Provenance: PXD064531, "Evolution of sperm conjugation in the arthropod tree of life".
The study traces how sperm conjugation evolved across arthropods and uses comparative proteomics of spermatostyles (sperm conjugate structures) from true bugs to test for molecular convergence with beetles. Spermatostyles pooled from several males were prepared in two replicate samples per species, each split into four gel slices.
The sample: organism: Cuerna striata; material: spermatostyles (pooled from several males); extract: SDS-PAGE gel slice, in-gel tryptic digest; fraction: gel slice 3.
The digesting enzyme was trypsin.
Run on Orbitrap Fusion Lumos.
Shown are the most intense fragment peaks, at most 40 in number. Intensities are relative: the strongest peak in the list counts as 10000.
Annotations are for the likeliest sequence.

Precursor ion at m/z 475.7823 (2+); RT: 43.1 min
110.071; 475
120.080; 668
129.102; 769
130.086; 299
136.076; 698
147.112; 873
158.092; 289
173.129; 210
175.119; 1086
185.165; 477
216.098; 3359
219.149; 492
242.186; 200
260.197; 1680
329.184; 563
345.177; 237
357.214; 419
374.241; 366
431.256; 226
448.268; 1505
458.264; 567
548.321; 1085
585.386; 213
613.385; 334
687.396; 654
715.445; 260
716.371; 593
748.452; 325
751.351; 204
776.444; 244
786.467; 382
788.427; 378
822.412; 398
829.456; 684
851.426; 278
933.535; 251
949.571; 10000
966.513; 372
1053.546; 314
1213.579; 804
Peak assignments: y1 at 175.119, y4 at 548.321, b5 at 613.385, b6 at 776.444, y1-NH3 at 158.092, y5-NH3 at 687.396, y6-NH3 at 786.467, a2 at 219.149, a5 at 585.386, a6 at 748.452, immonium F at 120.080, immonium Y at 136.076
Top candidate: FVRPIYR
Match probability: 0.80
Measured neutral mass: 949.550 Da